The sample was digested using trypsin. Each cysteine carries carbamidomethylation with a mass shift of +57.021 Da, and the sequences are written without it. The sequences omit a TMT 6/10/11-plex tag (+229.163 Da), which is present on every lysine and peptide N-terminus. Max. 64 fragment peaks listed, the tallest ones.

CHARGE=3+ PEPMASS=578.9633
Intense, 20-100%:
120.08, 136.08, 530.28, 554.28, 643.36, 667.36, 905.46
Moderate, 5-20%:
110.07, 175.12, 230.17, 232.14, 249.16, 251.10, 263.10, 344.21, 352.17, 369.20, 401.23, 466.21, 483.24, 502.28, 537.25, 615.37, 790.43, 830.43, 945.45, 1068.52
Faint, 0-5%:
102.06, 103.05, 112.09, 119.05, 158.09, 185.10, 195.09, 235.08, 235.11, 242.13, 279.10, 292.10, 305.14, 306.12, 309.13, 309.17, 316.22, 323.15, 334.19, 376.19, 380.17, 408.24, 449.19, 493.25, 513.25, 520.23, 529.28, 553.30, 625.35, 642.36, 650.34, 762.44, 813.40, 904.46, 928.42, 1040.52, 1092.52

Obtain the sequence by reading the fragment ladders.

A precursor at m/z 578.9633 with charge 3+ means a neutral mass of 1733.868 Da.

With water plus a proton (19.018) as the starting point, the y ladder from the C-terminus reads:
y1 175.12: +156.10 = R
y2 232.14: +57.02 = G
y3 369.20: +137.06 = H
y4 483.24: +114.04 = N
y5 554.28: +71.04 = A
y6 667.36: +113.08 = L/I
y7 830.43: +163.07 = Y
y8 945.45: +115.02 = D
y9 1092.52: +147.07 = F
Spacing between the final y ion and MH+: 642.36 = residues left unassigned

In the b series, reading runs from the N-terminus and begins at a proton (1.007):
b1 344.21: +343.20 = N with the terminal +229.16
b2 401.23: +57.02 = G
b3 530.28: +129.05 = E
b4 643.36: +113.08 = L/I
b5 790.43: +147.07 = F
b6 905.46: +115.03 = D
b7 1068.52: +163.06 = Y

Match = NGEIFDYLANHGR, mass (calc.) = 1733.869 Da. The ladders do not distinguish L from I.

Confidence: high, 99%
Labelled peaks: y1 at 175.12, y2 at 232.14, y3 at 369.20, y3(2+) at 185.10, y4 at 483.24, y4(2+) at 242.13, y5 at 554.28, y6 at 667.36, y7 at 830.43, y8 at 945.45, y9 at 1092.52, b1 at 344.21, b2 at 401.23, b3 at 530.28, b4 at 643.36, b5 at 790.43, b6 at 905.46, b7 at 1068.52, y1-17 at 158.09, y3-17 at 352.17, y4-17 at 466.21, y5-17 at 537.25, y6-17 at 650.34, y7-17 at 813.40, y8-17 at 928.42, b3-17 at 513.25, b4-18 at 625.35, a1 at 316.22, a3 at 502.28, a4 at 615.37, a5 at 762.44, a7 at 1040.52, internal-HG at 195.09, internal-FD-28 at 235.11, internal-DY-28 at 251.10, internal-FD at 263.10, internal-DY at 279.10, internal-NHG at 309.13, internal-ANH at 323.15, internal-IFD at 376.19, internal-ANHG at 380.17, E immonium at 102.06, H immonium at 110.07, R-17 immonium at 112.09, F immonium at 120.08, Y immonium at 136.08, whole tag at 230.17